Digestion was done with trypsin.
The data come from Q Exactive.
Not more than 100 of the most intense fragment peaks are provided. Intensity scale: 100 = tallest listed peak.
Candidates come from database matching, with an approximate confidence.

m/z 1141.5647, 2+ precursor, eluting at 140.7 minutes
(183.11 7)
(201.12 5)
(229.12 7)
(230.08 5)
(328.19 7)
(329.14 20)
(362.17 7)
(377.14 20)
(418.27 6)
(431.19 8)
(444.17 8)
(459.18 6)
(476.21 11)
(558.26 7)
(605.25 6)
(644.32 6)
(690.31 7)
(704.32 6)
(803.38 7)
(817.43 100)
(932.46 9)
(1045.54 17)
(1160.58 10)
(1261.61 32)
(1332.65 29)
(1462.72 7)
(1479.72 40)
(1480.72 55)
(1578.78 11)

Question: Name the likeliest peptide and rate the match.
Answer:
1. LDVNDFVFATDLDPNSTSALK (confidence 99%)

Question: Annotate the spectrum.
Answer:
* 418.27 = y4
* 817.43 = y8
* 932.46 = y9
* 1045.54 = y10
* 1160.58 = y11
* 1261.61 = y12
* 1332.65 = y13
* 1479.72 = y14
* 1578.78 = y15
* 229.12 = b2
* 328.19 = b3
* 704.32 = b6
* 803.38 = b7
* 1462.72 = y14-NH3
* 201.12 = a2
* 230.08 = int. ND
* 329.14 = int. DVN
* 362.17 = int. DFV
* 377.14 = int. NDF
* 444.17 = int. DVND
* 476.21 = int. VNDF
* 1480.72 = y14 iso1

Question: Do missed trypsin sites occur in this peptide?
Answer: No site was missed.

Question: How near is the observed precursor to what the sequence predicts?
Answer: That is an error of +1.5 ppm, since the calculated m/z is 1141.5630.